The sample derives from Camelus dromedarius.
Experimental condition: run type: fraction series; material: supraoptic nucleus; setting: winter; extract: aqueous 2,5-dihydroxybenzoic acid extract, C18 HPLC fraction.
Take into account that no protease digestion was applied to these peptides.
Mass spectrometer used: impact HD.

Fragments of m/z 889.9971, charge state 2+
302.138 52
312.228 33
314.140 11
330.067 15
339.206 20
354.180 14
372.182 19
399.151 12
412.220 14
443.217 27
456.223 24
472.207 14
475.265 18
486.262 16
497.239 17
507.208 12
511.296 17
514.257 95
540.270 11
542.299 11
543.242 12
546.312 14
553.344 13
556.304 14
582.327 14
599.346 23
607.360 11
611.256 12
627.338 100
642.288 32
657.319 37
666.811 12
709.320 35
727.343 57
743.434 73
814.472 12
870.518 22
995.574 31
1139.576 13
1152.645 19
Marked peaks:
internal-ALPG	339.206
b3	372.182
b4	443.217
y4	475.265
a5	486.262
b5	514.257
a6	599.346
internal-PGQPVK	607.360
b6	627.338
y8	870.518
y11	1152.645
Ranking:
1. LEEAALPGQPVKAPVM(ox)L (probable)
Mods: oxidation on M16
Chemical formula: C80H135N19O24S
Intensity explained: 37%
From protein: Amino acid transporter heavy chain SLC3A2 (Cadr_000014313, A0A5N4DNW8)
Protein's organism: Camelus dromedarius
Observed mass: 1777.980 Da
Stretches of unproven order: L1-E3, P7-Q9, P10-A13, P14-L17